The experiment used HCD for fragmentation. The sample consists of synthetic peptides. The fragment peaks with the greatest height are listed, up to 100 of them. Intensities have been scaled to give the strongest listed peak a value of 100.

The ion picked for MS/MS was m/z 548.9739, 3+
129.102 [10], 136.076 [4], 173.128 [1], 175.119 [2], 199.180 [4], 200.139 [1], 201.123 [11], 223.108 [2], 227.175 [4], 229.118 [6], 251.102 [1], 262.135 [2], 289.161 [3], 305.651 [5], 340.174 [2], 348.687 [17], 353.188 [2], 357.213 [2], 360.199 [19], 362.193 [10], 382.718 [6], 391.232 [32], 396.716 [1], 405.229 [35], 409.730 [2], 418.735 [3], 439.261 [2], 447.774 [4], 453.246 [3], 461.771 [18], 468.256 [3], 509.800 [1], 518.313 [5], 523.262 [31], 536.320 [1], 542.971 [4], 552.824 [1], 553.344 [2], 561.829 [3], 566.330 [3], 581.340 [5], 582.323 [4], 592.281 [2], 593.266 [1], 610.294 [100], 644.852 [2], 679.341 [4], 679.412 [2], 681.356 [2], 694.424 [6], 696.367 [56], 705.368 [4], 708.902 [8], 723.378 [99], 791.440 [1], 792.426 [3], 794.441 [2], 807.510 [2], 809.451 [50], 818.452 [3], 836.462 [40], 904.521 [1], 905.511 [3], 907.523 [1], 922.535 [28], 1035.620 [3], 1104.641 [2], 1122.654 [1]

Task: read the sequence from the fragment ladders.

For the precursor at m/z 548.9739 in charge state 3+, the neutral mass is 1643.900 Da.

For the y series, read from the C-terminus and start from water plus a proton (19.018):
y1 175.119: +156.101 = R
y2 289.161: +114.042 = N
y3 360.199: +71.038 = A
y4 523.262: +163.063 = Y
y5 610.294: +87.032 = S
y6 723.378: +113.084 = L/I
y7 836.462: +113.084 = L/I
From the final y ion to the full peptide (MH+): 808.45 = residues left unassigned

b ladder as read from the N-terminus, with a proton (1.007) as the base:
b2 229.118: +228.111 = a gap that may be D + L/I, or E + V, or M + P (this step gives no order)
b3 357.213: +128.095 = K
b5 582.323: +225.110 = a gap that may be P + Q (this step gives no order)
b6 696.367: +114.044 = N
b7 809.451: +113.084 = L/I
b8 922.535: +113.084 = L/I
b9 1035.620: +113.085 = L/I
b10 1122.654: +87.034 = S

That gives [228.111]K[225.110]NLLLSYANR; these steps do not settle the rest. Leu and Ile weigh the same, so both are written L.

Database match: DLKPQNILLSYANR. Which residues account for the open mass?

DL weighs 228.111, for the gap of 228.111.
PQ weighs 225.111, for the gap of 225.110.
Its calculated mass is 1643.900 Da, and the precursor gives 1643.900.

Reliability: firm
Matched peaks:
mz,ion
610.294,y5
723.378,y6
696.367,b6
809.451,b7
836.462,y7
405.229,b7++
523.262,y4
922.535,b8
360.199,y3
461.771,b8++
348.687,b6++
201.123,a2
362.193,y6++
708.902,y12++
229.118,b2
305.651,y5++
518.313,b9++
705.368,y6-H2O
542.971,precursor-H2O+++
582.323,b5
679.341,b6-NH3
227.175,int IL
136.076,imm. Y
199.180,int IL-CO
561.829,b10++
289.161,y2
792.426,b7-NH3
818.452,y7-H2O
566.330,int PQNIL
1035.620,b9
453.246,int PQNI
905.511,b8-NH3
418.735,y7++
468.256,int KPQN
679.412,int PQNILL
353.188,y6-H2O++
223.108,int SY-CO
409.730,y7-H2O++
340.174,b6-NH3++
262.135,y4++
1104.641,b10-H2O
644.852,y11++
357.213,b3
175.119,y1
592.281,y5-H2O
396.716,b7-NH3++
251.102,int SY
552.824,b10-H2O++
904.521,b8-H2O
1122.654,b10
593.266,y5-NH3
791.440,b7-H2O
509.800,b9-NH3++